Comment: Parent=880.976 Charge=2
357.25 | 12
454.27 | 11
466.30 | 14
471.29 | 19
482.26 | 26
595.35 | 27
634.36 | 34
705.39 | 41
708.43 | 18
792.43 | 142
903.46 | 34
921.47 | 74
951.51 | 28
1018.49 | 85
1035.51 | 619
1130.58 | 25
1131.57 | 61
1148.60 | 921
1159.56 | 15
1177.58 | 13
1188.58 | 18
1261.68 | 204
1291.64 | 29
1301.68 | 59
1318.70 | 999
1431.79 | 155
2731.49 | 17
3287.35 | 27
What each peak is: 357.25 is y3 +PLK; 471.29 is y4 +N; 634.36 is y5 +Y; 705.39 is y6 +A; 792.43 is y7 +S; 921.47 is y8 +E; 1035.51 is y9 +N; 1148.60 is y10 +I; 1261.68 is y11 +L; 1318.70 is y12 +G; 1431.79 is y13 +L; 454.27 is y4-NH3; 903.46 is y8-H2O; 1018.49 is y9-NH3; 1130.58 is y10-H2O; 1131.57 is y10-NH3; 1301.68 is y12-NH3; 482.26 is b5-H2O; 595.35 is b6-H2O; 708.43 is b7-H2O; 951.51 is b9-H2O
Candidates, best first: {"ESLLGLINESAYNPLK": 0.99}
Theoretical neutral mass: 1759.9356 Da; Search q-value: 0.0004; Protein match: Ribonuclease R (rnr, Q185A2); Position in protein: 7-22; Taxon: Clostridioides difficile; Order taken from the database: E1-L3, P14-K16

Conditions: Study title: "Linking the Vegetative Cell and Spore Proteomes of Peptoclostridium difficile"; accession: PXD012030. The sample was obtained from Clostridioides difficile 630. Sample conditions: strain: 630; method: 15N metabolic labelling; ZIC-HILIC fractionation; nanoLC FT-ICR MS/MS. Proteolysis: trypsin.